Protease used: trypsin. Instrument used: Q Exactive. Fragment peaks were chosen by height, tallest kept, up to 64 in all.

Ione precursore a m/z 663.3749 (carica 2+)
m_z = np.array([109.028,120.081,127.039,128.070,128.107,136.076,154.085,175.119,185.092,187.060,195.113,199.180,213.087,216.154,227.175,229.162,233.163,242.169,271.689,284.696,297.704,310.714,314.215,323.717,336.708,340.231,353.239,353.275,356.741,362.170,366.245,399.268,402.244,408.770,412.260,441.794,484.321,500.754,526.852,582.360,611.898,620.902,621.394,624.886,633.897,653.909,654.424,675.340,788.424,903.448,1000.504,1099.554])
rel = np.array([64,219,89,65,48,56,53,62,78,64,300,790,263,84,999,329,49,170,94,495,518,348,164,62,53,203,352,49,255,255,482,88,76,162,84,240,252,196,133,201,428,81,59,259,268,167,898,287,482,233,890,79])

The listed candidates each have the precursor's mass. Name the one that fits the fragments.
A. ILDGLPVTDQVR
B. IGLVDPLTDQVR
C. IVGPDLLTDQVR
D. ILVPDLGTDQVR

D. The counts of b and y ions that match are 4 for A, 2 for B, 2 for C and 8 for D.

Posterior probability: 99%
What each peak is: y1 at 175.119, y3 at 402.244, y6 at 675.340, y7 at 788.424, y8 at 903.448, y9 at 1000.504, y9++ at 500.754, b2 at 227.175, a2 at 199.180